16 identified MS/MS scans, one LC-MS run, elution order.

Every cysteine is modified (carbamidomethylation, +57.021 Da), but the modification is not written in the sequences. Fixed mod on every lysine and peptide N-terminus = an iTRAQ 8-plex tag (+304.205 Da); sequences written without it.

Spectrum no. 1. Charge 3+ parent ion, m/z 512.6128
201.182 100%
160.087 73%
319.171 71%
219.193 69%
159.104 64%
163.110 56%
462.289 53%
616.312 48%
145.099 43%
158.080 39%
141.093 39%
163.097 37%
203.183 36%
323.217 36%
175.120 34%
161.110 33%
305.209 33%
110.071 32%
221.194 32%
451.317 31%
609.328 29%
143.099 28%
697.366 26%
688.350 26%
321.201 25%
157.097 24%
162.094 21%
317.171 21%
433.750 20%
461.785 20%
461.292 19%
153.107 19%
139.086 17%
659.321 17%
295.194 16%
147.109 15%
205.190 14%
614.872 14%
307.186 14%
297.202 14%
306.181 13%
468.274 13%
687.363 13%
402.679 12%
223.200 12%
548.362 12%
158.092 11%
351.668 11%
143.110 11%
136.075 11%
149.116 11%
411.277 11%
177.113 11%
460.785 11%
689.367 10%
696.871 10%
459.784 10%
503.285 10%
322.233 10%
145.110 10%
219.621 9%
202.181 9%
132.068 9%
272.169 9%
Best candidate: YSDKDSGR
Reliability: 85%
Fragment annotation: 160.087: y3(2+) | 319.171: y3 | 175.120: y1 | 305.209: intact tag | 609.328: b5(2+) | 433.750: y5(2+) | 468.274: b1 | 158.092: y1-NH3 | 136.075: imm Y

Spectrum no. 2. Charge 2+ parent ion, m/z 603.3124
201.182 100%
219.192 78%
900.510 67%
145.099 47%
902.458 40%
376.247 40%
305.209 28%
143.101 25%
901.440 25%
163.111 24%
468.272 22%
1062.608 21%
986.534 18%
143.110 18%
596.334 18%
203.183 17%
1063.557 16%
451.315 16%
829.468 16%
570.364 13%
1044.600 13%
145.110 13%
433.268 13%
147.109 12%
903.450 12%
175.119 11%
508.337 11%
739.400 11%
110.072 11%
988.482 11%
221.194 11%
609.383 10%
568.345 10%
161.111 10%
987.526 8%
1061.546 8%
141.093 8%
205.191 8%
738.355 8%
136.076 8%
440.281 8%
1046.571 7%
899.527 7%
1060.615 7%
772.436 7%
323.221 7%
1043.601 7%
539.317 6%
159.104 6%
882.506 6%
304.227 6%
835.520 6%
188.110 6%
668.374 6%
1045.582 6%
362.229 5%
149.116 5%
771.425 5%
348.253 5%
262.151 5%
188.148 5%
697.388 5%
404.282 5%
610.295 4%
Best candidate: YQQSYGR
Reliability: 90%
Fragment annotation: 468.272: b1 | 596.334: b2 | 175.119: y1 | 568.345: a2 | 738.355: y6 | 136.076: imm Y | 440.281: a1 | 610.295: y5

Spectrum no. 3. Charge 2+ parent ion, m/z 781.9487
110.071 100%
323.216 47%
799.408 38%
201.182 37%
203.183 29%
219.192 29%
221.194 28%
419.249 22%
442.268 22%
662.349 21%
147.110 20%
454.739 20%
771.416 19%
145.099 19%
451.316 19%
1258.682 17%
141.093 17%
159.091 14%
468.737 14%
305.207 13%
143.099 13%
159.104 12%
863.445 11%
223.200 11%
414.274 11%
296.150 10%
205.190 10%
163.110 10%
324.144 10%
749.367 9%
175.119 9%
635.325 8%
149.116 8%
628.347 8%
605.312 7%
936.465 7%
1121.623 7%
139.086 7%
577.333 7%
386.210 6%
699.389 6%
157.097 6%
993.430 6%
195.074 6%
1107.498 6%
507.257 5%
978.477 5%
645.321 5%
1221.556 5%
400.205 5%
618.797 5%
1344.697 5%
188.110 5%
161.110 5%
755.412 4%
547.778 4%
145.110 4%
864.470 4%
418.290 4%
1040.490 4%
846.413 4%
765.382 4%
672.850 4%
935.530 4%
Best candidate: HWAAENVK
Reliability: 99%
Fragment annotation: 110.071: imm H | 442.268: b1 | 451.316: y1 | 159.091: imm W | 414.274: a1 | 628.347: b2 | 1121.623: y7 | 699.389: b3 | 507.257: b6(2+) | 547.778: b7-H2O(2+) | 935.530: y6

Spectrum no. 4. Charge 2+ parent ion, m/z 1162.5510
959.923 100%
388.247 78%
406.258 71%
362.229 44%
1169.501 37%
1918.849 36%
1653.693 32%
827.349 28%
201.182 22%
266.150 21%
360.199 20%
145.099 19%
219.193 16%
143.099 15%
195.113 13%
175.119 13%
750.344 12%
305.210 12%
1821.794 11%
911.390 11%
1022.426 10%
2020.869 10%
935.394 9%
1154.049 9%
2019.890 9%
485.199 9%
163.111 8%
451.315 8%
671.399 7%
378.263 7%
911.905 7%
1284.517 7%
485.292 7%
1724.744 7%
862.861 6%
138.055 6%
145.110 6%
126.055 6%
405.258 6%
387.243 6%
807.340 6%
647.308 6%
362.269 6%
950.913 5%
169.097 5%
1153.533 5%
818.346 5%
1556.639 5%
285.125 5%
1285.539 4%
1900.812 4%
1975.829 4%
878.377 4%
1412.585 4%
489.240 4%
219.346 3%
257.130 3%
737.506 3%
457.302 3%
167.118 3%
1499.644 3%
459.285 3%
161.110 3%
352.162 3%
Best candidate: TPPAPGSQDFSGACGTEGQR
Reliability: 99%
Fragment annotation: 959.923: y19(2+) | 406.258: b1 | 1169.501: y11 | 1918.849: y19 | 1653.693: y16 | 827.349: y16(2+) | 266.150: internal PPA | 360.199: y3 | 195.113: internal PP | 175.119: y1 | 305.210: intact tag | 1821.794: y18 | 911.390: y18(2+) | 1022.426: y10 | 935.394: y9 | 1154.049: precursor-NH3(2+) | 485.199: internal PGSQD | 671.399: b4 | 378.263: a1 | 1284.517: y12 | 1724.744: y17 | 862.861: y17(2+) | 807.340: y7 | 647.308: y6 | 950.913: y19-H2O(2+) | 169.097: internal PA | 1153.533: precursor-H2O(2+) | 818.346: y16-H2O(2+) | 1556.639: y15 | 1900.812: y19-H2O | 878.377: y8 | 1412.585: y13 | 489.240: y4 | 167.118: internal PP-CO | 1499.644: y14

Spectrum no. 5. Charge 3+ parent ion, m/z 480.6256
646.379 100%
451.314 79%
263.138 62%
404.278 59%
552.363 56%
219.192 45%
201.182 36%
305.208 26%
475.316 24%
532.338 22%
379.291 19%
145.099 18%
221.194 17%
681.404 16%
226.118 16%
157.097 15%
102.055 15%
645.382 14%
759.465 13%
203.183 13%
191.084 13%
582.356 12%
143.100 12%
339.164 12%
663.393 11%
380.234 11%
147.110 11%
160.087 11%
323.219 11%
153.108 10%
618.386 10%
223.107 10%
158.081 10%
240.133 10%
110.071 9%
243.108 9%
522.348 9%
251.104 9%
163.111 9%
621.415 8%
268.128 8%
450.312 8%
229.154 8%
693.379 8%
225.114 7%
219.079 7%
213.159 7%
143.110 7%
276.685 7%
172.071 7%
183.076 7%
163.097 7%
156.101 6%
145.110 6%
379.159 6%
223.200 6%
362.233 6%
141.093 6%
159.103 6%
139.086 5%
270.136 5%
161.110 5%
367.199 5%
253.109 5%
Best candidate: VAGNLETK
Reliability: 99%
Fragment annotation: 646.379: b4 | 451.314: y1 | 404.278: b1 | 552.363: y2 | 475.316: b2 | 532.338: b3 | 681.404: y3 | 102.055: imm E | 759.465: b5 | 663.393: y3-H2O | 618.386: a4 | 243.108: internal AGN | 276.685: y2(2+)

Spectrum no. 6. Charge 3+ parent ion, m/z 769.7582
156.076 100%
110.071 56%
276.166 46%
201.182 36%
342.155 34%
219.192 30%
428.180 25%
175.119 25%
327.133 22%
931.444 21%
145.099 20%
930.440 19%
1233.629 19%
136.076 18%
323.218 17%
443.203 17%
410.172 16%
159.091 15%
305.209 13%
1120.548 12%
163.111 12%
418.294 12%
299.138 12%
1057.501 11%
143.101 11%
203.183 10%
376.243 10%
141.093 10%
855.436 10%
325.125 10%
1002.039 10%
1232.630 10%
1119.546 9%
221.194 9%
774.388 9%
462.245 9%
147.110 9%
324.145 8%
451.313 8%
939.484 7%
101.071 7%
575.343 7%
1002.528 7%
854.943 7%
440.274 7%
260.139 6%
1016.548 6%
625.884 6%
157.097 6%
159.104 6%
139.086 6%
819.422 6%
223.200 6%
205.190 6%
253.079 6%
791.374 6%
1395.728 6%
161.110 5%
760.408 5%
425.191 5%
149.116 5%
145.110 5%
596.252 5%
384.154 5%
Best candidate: NGVVSGKPADFHVDTR
Reliability: 90%
Fragment annotation: 110.071: imm H | 276.166: y2 | 175.119: y1 | 305.209: intact tag | 1057.501: y9 | 774.388: y6 | 575.343: b3 | 1016.548: b14(2+) | 625.884: b7(2+)

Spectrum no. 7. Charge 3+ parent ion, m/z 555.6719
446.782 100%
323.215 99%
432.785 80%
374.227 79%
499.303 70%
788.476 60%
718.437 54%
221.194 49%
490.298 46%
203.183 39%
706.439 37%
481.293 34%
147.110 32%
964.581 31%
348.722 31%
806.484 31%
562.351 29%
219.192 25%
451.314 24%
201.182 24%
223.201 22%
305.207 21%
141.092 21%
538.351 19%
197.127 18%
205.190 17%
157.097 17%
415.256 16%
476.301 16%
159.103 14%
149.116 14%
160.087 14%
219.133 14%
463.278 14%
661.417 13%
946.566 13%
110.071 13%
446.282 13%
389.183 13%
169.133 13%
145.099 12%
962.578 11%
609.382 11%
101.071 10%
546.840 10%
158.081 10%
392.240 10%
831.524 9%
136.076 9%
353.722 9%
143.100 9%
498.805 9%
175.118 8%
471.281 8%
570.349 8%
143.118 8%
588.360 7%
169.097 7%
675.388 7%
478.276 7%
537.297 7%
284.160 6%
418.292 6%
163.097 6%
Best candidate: GTVVGIQPASK
Reliability: 90%
Fragment annotation: 718.437: b5 | 706.439: y4 | 562.351: b3 | 451.314: y1 | 538.351: y2 | 463.278: b2 | 661.417: b4 | 609.382: y3 | 101.071: imm Q | 831.524: b6 | 353.722: y4(2+)

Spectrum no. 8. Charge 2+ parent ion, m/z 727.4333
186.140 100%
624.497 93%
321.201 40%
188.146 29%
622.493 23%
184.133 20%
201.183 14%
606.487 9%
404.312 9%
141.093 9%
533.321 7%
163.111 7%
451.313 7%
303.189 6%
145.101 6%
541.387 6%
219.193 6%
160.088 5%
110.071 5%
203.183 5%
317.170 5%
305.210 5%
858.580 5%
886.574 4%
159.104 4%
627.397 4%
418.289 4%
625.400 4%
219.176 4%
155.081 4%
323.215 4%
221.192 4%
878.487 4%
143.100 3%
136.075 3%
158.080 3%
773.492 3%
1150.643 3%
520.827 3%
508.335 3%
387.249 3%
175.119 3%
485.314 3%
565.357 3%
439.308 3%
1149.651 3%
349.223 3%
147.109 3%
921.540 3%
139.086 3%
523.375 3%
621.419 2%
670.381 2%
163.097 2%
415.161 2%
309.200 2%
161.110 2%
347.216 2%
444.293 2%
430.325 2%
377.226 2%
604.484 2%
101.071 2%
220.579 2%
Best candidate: IDHYLGK
Reliability: 90%
Fragment annotation: 533.321: b2 | 451.313: y1 | 110.071: imm H | 305.210: intact tag | 418.289: b1 | 136.075: imm Y | 508.335: y2 | 921.540: y5 | 621.419: y3 | 670.381: b3

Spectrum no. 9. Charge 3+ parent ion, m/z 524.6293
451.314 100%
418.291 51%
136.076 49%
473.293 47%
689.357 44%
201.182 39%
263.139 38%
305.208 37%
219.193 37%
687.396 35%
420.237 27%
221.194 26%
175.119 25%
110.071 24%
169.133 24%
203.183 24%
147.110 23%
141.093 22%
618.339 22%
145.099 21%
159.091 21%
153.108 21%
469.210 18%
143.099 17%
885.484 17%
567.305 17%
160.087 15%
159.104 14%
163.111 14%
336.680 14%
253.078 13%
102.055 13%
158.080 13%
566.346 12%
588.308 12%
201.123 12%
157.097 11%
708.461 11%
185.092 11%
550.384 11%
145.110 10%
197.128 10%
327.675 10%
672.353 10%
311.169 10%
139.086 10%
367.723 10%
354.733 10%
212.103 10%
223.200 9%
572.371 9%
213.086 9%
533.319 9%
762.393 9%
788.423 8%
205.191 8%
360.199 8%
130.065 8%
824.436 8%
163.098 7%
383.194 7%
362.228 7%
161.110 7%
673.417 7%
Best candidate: PAVDPVTDLANR
Reliability: 90%
Fragment annotation: 689.357: y6 | 687.396: b4 | 175.119: y1 | 885.484: y8 | 588.308: y5 | 572.371: b3 | 788.423: y7 | 360.199: y3

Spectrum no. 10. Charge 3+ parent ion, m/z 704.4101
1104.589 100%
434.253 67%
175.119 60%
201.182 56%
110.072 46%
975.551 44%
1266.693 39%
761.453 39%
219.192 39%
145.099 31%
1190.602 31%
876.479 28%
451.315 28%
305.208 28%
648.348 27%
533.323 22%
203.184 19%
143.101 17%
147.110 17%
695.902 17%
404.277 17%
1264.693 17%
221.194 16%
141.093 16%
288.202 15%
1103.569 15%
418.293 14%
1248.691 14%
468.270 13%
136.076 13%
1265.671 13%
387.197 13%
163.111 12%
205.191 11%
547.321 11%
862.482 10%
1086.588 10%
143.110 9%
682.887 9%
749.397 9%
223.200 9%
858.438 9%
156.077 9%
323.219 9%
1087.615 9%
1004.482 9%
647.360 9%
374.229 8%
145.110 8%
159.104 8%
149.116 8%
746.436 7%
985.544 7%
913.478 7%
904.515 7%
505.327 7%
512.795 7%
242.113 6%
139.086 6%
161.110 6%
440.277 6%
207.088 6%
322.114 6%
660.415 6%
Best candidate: LDNVLLDHEGHIK
Reliability: 90%
Fragment annotation: 110.072: imm H | 451.315: y1 | 305.208: intact tag | 533.323: b2 | 418.293: b1 | 1087.615: b7 | 647.360: b3 | 746.436: b4 | 505.327: a2 | 512.795: y6(2+)
Probably mixed in: EVDTITASIR, 2+, precursor 704.90. Ions: 175.119: y1 | 288.202: y2 | 648.348: b3 | 749.397: b4 | 862.482: b5 | 876.479: y8

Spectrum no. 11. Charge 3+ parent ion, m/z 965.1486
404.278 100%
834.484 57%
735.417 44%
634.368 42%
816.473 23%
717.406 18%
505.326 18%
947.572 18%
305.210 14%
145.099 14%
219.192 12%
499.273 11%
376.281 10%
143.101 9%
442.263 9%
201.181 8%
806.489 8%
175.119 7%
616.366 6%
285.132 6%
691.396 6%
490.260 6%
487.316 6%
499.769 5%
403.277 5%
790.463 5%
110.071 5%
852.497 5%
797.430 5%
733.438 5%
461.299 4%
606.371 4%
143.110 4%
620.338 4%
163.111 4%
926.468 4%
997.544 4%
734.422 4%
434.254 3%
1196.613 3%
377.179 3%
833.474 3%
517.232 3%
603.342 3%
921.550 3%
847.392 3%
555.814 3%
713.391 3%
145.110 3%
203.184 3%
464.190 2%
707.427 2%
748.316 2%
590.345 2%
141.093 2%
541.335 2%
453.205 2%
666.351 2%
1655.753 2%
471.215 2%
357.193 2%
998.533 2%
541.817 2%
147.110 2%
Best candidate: HVGDLGNIEVDEDGNVEGHILSDR
Reliability: 90%
Fragment annotation: 305.210: intact tag | 499.273: b7(2+) | 442.263: b1 | 175.119: y1 | 490.260: y4 | 110.071: imm H | 797.430: y7 | 620.338: b9(2+) | 926.468: y8 | 997.544: b7 | 1196.613: y11 | 377.179: y3 | 603.342: y5 | 555.814: b8(2+) | 713.391: b4 | 541.335: b2 | 357.193: b4(2+)

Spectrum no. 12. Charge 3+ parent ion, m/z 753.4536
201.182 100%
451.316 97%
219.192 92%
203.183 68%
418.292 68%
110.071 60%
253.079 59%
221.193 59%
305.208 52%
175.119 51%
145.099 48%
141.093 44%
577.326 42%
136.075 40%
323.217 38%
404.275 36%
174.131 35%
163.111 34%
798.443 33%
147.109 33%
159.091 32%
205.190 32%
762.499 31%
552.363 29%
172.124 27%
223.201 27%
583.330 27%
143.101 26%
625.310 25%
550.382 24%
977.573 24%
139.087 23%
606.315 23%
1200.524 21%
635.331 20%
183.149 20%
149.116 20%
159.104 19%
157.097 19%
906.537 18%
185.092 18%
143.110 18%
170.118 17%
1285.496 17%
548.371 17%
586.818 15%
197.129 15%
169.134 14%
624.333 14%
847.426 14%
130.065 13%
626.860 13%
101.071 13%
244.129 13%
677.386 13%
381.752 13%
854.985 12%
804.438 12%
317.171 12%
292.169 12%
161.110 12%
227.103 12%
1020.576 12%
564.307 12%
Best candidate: WDKDVTLELVK
Reliability: 99%
Fragment annotation: 451.316: y1 | 577.326: b4(2+) | 798.443: b8(2+) | 159.091: imm W | 550.382: y2 | 606.315: b2 | 626.860: b5(2+) | 677.386: b6(2+) | 854.985: b9(2+)

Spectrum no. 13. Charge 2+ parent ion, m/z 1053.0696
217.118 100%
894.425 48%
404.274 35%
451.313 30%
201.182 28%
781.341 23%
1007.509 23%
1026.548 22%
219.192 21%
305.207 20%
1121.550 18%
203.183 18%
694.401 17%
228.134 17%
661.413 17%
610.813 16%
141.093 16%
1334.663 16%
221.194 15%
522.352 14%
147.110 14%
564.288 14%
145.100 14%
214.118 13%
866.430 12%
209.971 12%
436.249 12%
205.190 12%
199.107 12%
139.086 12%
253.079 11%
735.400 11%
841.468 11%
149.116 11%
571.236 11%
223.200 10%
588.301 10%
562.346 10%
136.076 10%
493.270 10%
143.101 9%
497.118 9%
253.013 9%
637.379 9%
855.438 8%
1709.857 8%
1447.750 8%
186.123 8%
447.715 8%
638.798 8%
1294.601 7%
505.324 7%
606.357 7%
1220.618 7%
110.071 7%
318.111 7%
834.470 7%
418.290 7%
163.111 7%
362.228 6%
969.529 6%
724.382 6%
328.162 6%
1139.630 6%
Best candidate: MGIEVTFVDATDAK
Reliability: 90%
Fragment annotation: 451.313: y1 | 522.352: y2 | 436.249: b1 | 735.400: b4 | 493.270: b2 | 637.379: y3 | 505.324: y2-NH3 | 606.357: b3 | 834.470: b5

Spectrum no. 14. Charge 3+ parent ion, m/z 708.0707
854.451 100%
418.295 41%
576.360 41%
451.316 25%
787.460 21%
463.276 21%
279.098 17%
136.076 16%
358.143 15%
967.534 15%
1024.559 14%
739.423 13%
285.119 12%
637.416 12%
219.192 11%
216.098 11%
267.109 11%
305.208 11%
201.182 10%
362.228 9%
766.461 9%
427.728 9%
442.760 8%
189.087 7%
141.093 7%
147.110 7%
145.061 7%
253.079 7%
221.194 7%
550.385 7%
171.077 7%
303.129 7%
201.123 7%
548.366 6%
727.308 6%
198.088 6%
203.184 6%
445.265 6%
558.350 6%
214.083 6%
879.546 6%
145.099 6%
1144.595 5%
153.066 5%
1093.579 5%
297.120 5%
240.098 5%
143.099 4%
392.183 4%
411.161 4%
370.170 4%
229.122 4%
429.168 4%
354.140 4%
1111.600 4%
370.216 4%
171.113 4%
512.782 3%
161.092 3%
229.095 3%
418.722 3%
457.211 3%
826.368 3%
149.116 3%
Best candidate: LPGSQPMEVLESVK
Reliability: 99%
Fragment annotation: 418.295: b1 | 451.316: y1 | 787.460: b5 | 637.416: y3 | 766.461: y4 | 550.385: y2 | 879.546: y5 | 1144.595: b8

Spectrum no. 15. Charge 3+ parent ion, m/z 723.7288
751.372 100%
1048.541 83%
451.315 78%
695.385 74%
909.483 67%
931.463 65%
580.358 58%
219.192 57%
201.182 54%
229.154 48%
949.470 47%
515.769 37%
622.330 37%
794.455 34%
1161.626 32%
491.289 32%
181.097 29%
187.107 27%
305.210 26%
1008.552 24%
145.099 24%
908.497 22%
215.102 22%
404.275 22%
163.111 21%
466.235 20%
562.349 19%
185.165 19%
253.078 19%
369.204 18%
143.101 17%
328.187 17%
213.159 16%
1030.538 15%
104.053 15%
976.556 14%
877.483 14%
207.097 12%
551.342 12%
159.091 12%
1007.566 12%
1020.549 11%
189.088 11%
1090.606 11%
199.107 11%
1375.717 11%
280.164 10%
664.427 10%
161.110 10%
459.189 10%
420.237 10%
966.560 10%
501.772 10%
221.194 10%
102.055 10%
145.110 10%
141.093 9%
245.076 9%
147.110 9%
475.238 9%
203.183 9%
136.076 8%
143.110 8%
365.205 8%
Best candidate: WMEPTVLVDVDEK
Reliability: 99%
Fragment annotation: 751.372: b3 | 1048.541: b6 | 451.315: y1 | 695.385: y3 | 909.483: y5 | 931.463: b5-H2O | 580.358: y2 | 949.470: b5 | 622.330: b2 | 794.455: y4 | 1161.626: b7 | 491.289: b1 | 181.097: internal PT-H2O | 187.107: internal VD-CO | 305.210: intact tag | 1008.552: y6 | 215.102: internal VD | 562.349: y2-H2O | 185.165: internal VL-CO | 328.187: internal LVD | 213.159: internal VL | 1030.538: b6-H2O | 104.053: imm M | 159.091: imm W | 1020.549: a6 | 199.107: internal PT | 1375.717: b9 | 459.189: internal MEPT | 102.055: imm E | 245.076: internal DE

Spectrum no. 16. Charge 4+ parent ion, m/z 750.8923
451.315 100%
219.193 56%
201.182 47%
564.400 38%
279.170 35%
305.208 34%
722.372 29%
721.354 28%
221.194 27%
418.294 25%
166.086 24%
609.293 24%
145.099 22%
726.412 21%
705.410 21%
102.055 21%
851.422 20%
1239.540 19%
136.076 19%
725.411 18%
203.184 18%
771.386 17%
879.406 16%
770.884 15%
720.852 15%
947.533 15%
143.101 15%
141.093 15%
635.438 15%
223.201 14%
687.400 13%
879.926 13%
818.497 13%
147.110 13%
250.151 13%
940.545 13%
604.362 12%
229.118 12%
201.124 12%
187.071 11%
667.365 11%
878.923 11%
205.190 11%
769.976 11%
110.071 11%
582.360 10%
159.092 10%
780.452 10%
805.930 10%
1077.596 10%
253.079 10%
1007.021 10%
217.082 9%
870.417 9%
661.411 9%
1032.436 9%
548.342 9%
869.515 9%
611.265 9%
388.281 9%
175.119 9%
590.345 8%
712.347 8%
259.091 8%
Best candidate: LGETLEEGEQSFLDAHASSLMK
Reliability: 99%
Fragment annotation: 451.315: y1 | 418.294: b1 | 705.410: b4 | 102.055: imm E | 947.533: b6 | 687.400: b4-H2O | 818.497: b5 | 940.545: y6 | 604.362: b3 | 110.071: imm H | 582.360: y2 | 805.930: y12(2+) | 1077.596: y7 | 869.515: y5

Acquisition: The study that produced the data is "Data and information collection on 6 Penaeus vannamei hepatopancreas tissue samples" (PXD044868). This sample is of Penaeus vannamei origin. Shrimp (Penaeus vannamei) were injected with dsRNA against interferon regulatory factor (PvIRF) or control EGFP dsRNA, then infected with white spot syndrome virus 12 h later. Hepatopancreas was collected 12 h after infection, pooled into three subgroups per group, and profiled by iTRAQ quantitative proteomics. Recorded for this sample: material: hepatopancreas; treatment: white spot syndrome virus infection; time: 12 h post infection. Digest: trypsin. Instrument for these spectra: Q Exactive HF.